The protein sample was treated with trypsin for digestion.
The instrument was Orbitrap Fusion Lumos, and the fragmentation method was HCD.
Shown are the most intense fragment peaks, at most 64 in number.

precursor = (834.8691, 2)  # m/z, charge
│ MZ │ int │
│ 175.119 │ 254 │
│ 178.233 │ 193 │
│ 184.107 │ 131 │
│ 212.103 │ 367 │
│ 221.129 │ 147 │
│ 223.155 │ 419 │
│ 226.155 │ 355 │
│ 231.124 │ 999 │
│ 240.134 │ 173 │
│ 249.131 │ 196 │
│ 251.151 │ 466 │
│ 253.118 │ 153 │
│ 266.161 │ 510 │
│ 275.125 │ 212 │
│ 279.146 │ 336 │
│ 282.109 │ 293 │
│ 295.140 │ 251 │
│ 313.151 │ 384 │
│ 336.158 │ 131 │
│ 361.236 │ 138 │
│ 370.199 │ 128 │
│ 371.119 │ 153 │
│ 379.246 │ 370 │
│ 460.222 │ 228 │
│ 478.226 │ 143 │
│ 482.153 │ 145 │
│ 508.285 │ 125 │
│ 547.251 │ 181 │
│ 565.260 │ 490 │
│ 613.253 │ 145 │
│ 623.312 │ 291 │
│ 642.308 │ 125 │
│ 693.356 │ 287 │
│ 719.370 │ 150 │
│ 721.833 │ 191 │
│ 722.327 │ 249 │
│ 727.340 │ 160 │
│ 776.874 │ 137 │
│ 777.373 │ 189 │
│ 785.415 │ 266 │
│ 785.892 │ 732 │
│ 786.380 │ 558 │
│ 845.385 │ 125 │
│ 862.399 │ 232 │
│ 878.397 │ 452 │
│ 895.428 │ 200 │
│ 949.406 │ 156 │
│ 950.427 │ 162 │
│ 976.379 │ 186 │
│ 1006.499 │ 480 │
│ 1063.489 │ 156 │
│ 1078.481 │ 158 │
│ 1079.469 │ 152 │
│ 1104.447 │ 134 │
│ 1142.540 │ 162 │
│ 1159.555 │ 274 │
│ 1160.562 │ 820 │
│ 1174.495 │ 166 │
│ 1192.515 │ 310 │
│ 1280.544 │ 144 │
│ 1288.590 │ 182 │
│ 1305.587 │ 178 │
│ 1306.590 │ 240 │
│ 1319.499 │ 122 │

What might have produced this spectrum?
KHIEDS(+79.97)GEKPNTFS
Estimated confidence: confident, 99%

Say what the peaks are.
249.13,b2-NH3
253.12,y2
266.16,b2
295.14,internal PNT-H2O
313.15,internal PNT
336.16,y3-H2O
361.24,b3-H2O
379.25,b3
460.22,internal PNTF
508.29,b4
547.25,y5-H2O
565.26,y5
623.31,b5
693.36,y6
721.83,y13-H3PO4^2+
862.40,y8-NH3
878.40,b8-H3PO4
976.38,b8
1006.50,b9-H3PO4
1192.52,y11-H3PO4
1305.59,y12-H3PO4
1306.59,y12-H3PO4 isotope

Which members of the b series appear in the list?
b2, b3, b4, b5 and b8.

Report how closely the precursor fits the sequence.
By calculation the m/z is 834.8669, which means an error of +2.6 ppm.

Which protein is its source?
Secretogranin-1 (Chgb, P16014), residues 185 to 198.

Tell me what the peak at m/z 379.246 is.
The peak at m/z 379.246 is assigned to b3, which represents the first 3 residues (KHI), charge 1+.